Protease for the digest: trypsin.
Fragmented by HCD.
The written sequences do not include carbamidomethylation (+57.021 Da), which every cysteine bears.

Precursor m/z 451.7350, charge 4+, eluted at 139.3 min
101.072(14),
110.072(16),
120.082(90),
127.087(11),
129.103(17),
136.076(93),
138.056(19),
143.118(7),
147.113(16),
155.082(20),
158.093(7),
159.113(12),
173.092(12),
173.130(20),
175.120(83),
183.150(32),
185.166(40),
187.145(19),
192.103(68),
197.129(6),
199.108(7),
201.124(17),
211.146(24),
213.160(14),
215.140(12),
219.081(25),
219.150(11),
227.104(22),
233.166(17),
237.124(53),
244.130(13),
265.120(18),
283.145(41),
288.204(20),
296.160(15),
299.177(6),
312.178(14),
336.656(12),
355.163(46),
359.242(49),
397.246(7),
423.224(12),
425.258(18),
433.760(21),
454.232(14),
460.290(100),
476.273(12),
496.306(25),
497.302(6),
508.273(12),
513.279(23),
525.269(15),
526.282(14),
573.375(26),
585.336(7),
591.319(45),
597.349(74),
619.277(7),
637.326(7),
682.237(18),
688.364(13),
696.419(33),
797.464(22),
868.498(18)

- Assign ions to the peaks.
  175.120 = y1 +R | 312.178 = y2 +H | 425.258 = y3 +L | 496.306 = y4 +A | 597.349 = y5 +T | 299.177 = y5²⁺ | 696.419 = y6 +V | 797.464 = y7 +T | 868.498 = y8 +A | 508.273 = y9²⁺ +M[Oxidation] | 265.120 = b2 +YT | 619.277 = b5 +PEQ | 158.093 = y1-NH3 | 476.273 = y9-CH4SO²⁺ | 237.124 = a2 | 355.163 = internal-PEQ | 454.232 = internal-PEQV | 525.269 = internal-PEQVA | 101.072 = Imm-Q | 110.072 = Imm-H | 136.076 = Imm-Y

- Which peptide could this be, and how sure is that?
  YTPEQVAM[Oxidation]ATVTALHR (99%)

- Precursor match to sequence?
  Error in ppm: +6.8 (calculated m/z 451.7319).